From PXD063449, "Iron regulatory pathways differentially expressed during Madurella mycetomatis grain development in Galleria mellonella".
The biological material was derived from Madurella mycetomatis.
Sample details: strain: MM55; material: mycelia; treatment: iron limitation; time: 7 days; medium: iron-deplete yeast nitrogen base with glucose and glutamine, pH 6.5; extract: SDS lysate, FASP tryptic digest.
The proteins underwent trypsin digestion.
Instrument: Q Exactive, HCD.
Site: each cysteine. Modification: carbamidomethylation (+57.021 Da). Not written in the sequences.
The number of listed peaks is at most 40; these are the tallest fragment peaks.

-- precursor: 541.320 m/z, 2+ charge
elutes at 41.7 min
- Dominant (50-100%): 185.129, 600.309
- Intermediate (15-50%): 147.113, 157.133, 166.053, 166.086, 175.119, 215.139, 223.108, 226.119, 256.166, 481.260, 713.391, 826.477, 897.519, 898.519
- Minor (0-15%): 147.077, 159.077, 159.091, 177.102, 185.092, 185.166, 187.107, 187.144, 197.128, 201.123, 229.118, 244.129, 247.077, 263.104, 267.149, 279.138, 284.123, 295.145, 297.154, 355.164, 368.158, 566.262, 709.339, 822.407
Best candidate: ALALLPQAER - 99%
Formula: C48H84N14O14; Explained intensity: 51%; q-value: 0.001; From protein: holo-[acyl-carrier-protein] synthase (MMYC01_203875, A0A175W9E4); Measured neutral mass: 1080.625 Da
Fragment assignments: y1 = 175.119 | y5 = 600.309 | y6 = 713.391 | y7 = 826.477 | y8 = 897.519 | b2 = 185.129 | b3 = 256.166 | a2 = 157.133 | internal PQ = 226.119 | internal PQA = 297.154